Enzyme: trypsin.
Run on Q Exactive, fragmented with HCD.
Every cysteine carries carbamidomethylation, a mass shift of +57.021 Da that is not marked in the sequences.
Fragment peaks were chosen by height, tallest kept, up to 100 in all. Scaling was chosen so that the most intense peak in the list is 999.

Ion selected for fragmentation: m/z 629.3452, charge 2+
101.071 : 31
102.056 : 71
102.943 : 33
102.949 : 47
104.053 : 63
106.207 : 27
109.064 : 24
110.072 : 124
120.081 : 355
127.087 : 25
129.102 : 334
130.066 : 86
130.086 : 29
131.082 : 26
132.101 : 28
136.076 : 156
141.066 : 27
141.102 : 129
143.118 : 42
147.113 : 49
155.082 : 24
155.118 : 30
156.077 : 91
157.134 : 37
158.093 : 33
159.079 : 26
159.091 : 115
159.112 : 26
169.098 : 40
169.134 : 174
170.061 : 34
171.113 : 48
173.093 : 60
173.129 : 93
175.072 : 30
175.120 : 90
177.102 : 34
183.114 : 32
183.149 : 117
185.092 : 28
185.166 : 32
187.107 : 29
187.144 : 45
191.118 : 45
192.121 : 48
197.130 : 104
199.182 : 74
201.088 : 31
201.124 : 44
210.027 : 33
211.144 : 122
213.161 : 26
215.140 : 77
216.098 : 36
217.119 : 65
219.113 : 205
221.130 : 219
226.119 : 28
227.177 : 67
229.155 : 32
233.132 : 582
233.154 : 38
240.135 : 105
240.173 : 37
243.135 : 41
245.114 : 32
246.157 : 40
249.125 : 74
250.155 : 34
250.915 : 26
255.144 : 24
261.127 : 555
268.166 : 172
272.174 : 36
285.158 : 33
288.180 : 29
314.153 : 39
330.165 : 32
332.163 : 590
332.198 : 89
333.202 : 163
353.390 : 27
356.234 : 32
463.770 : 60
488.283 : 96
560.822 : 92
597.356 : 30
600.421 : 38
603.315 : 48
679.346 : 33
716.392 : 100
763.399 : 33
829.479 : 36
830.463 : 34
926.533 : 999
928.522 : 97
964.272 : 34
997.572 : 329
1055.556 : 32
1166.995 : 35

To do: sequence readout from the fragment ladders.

At charge 2+, a precursor m/z of 629.3452 gives a neutral mass of 1256.676 Da.

With water plus a proton (19.018) as the starting point, the y ladder from the C-terminus reads:
y1 175.120: +156.102 = R
y2 246.157: +71.037 = A
y4 488.283: +242.126 = a gap (could be E + L/I, or K + N, in either order)
y5 603.315: +115.032 = D
y6 716.392: +113.077 = L/I
y7 829.479: +113.087 = L/I
y8 926.533: +97.054 = P
y9 997.572: +71.039 = A
Between the last y ion and the whole peptide (MH+): 260.11 = a gap (could be L/I + M(+15.99), or P + Y, in either order)

The b-ion series, read from the N-terminus, with a start of 1.007 (one proton):
b2 261.127: +260.120 = a gap (could be L/I + M(+15.99), or P + Y, in either order)
b3 332.163: +71.036 = A

Combined: [260.120]APLLD[242.126]AR. These steps give only the mass of each gap. Read L as L or I.

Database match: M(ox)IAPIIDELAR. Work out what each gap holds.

M(ox)I weighs 260.119, for the gap of 260.120.
EL weighs 242.127, for the gap of 242.126.
Total: 1256.680 Da calculated, 1256.676 Da from the precursor.

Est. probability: 0.99
Assignments: 102.056 = immonium E; 104.053 = immonium M; 158.093 = y1-NH3; 175.120 = y1; 197.130 = b2-CH4SO; 233.132 = a2; 246.157 = y2; 261.127 = b2; 268.166 = b3-CH4SO; 314.153 = b3-H2O; 332.163 = b3; 463.770 = y8^2+; 488.283 = y4; 603.315 = y5; 716.392 = y6; 829.479 = y7; 926.533 = y8; 997.572 = y9